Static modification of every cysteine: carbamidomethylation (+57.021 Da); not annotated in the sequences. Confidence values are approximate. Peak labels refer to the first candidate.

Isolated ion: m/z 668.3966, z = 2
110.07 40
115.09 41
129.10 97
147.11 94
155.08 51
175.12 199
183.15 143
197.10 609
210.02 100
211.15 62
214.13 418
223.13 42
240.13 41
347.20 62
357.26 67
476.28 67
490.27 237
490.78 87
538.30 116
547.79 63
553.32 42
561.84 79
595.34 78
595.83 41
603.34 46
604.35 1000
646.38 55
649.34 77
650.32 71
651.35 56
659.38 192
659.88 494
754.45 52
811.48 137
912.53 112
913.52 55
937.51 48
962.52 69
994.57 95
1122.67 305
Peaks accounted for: 147.11 (y1), 357.26 (y3), 754.45 (y7), 811.48 (y8), 912.53 (y9), 1122.67 (y11), 561.84 (y11++), 214.13 (b2), 490.27 (b10++), 595.34 (b12++), 129.10 (y1-H2O), 553.32 (y11-NH3++), 197.10 (b2-NH3), 962.52 (b10-NH3), 659.38 (precursor-H2O++), 659.88 (precursor-NH3++), 155.08 (int GP), 183.15 (int PI-CO), 211.15 (int PI)
Likeliest peptide: GRPITGPGSRPLK
Confidence: almost certain, 99%
Other candidates: -
Modified residues: none
Mass error: +0.3 ppm
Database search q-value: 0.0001
From protein: DNA-directed RNA polymerase subunit beta' (rpoC, Q04IK7)
Protein positions: 303-315
Observed mass: 1334.779 Da

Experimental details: Species listed for the study: Streptococcus pneumoniae TIGR4 and Streptococcus pneumoniae D39. Cell lysates of Streptococcus pneumoniae strains TIGR4, a TIGR4 prp deletion mutant and D39 were fractionated by size-exclusion chromatography to identify an unknown protease. Protein bands from SDS-PAGE of the collected fractions were excised and identified by LC-MS/MS. The protease here was trypsin. The instrument was Q Exactive HF.